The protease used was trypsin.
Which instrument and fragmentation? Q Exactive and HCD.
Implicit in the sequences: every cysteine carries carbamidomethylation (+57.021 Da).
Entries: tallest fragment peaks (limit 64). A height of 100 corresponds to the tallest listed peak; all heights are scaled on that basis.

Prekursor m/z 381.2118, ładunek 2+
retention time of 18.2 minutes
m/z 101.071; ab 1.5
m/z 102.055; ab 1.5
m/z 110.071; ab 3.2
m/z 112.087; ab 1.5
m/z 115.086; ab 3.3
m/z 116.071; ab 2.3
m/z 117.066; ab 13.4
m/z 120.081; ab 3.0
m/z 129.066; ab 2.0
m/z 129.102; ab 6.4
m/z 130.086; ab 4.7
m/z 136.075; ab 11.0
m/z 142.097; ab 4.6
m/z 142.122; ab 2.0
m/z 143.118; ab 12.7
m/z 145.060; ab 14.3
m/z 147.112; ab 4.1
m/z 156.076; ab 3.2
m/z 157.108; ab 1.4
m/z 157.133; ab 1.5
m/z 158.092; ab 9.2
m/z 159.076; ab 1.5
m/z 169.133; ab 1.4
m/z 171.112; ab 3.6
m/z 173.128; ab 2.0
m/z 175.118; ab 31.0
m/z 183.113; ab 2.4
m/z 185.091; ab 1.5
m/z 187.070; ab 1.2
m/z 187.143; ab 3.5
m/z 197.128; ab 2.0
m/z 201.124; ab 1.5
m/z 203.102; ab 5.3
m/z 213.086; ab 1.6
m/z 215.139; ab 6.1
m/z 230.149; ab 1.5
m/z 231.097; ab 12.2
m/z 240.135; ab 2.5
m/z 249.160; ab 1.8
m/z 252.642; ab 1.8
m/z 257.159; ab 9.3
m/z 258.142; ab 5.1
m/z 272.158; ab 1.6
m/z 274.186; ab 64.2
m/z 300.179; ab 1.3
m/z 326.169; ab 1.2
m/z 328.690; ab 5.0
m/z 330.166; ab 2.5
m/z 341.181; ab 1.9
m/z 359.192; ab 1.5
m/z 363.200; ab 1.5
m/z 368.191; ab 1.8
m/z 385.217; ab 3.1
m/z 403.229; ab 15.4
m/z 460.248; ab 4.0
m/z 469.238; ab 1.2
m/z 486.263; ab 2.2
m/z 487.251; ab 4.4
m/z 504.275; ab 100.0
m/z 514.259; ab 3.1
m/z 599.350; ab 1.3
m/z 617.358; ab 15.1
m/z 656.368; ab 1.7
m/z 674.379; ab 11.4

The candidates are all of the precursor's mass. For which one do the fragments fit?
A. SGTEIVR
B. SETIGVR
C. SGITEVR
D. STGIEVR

Candidate C.

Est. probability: 0.99
Fragment annotation: 102.055 [imm E] | 112.087 [imm R-NH3] | 117.066 [a2] | 143.118 [GI-CO internal] | 145.060 [b2] | 157.108 [y1-H2O] | 158.092 [y1-NH3] | 171.112 [GI internal] | 175.118 [y1] | 187.143 [IT-CO internal] | 197.128 [IT-H2O internal] | 203.102 [TE-CO internal] | 213.086 [TE-H2O internal] | 215.139 [IT internal] | 230.149 [a3] | 231.097 [TE internal] | 240.135 [b3-H2O] | 252.642 [y4²⁺] | 257.159 [y2-NH3] | 258.142 [b3] | 272.158 [GIT internal] | 274.186 [y2] | 300.179 [y5-H2O²⁺] | 328.690 [y6-H2O²⁺] | 330.166 [TEV internal] | 341.181 [b4-H2O] | 359.192 [b4] | 385.217 [y3-H2O] | 403.229 [y3] | 486.263 [y4-H2O] | 487.251 [y4-NH3] | 504.275 [y4] | 599.350 [y5-H2O] | 617.358 [y5] | 656.368 [y6-H2O] | 674.379 [y6]